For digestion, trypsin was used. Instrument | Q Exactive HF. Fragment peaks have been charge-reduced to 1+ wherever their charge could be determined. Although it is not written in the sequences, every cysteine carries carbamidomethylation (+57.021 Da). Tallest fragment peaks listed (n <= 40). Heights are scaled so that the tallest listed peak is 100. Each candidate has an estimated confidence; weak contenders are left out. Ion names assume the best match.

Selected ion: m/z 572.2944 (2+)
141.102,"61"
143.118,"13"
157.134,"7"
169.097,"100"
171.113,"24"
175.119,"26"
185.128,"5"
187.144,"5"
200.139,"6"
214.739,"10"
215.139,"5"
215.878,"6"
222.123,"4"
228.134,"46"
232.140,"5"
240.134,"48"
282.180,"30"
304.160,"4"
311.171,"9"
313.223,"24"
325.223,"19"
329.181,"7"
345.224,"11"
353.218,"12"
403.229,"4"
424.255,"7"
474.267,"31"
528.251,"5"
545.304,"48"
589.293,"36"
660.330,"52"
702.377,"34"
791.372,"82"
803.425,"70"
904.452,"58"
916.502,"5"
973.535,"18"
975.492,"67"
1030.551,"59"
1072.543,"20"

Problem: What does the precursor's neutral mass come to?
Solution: Multiplying (m/z − 1.00728) by 2 gives a neutral mass of 1142.574 Da.

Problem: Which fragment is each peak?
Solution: 175.119 -> y1 +R, 304.160 -> y2 +E, 403.229 -> y3 +V, 474.267 -> y4 +A, 545.304 -> y5 +A, 660.330 -> y6 +D, 791.372 -> y7 +M, 904.452 -> y8 +L, 975.492 -> y9 +A, 1072.543 -> y10 +P, 169.097 -> b2 +AP, 240.134 -> b3 +A, 353.218 -> b4 +L, 222.123 -> b3-H2O, 141.102 -> a2, 325.223 -> a4, 143.118 -> internal AV-CO, 157.134 -> internal AL-CO, 171.113 -> internal AV, 185.128 -> internal AL, 282.180 -> internal PAL, 528.251 -> internal PALMD

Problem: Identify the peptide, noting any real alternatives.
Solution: APALMDAAVER
Estimated confidence: very high
Other possibilities: none close

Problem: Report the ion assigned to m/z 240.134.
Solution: m/z 240.134 is assigned as b3, that is, the first 3 residues (APA), charge 1+.

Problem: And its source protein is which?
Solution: Carbonic anhydrase (LOC100834303, A0A0Q3ISW1), residues 52 to 62.